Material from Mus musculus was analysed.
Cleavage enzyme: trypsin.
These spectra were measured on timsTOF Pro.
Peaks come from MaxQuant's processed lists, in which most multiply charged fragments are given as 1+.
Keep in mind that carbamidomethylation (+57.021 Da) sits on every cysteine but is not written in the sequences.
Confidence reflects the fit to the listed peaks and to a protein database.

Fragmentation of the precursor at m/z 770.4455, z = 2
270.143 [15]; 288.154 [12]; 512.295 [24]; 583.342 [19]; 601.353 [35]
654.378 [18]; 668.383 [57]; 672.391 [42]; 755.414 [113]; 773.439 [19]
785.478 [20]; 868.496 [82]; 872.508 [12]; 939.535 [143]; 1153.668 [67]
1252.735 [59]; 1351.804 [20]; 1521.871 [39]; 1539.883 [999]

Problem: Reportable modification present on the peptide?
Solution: Yes, this peptide has hydroxyisobutyrylation on K5.

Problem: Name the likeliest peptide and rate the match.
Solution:
  STVVK[hydroxyisobutyryl]AISGVHTVR | 0.90

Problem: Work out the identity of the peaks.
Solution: 270.14 is b3-H2O | 288.15 is b3 | 512.30 is y4 | 601.35 is b5 | 654.38 is b6-H2O | 668.38 is y6 | 672.39 is b6 | 755.41 is y7 | 785.48 is b7 | 868.50 is y8 | 872.51 is b8 | 939.54 is y9 | 1153.67 is y10 | 1252.74 is y11 | 1351.80 is y12 | 1539.88 is prec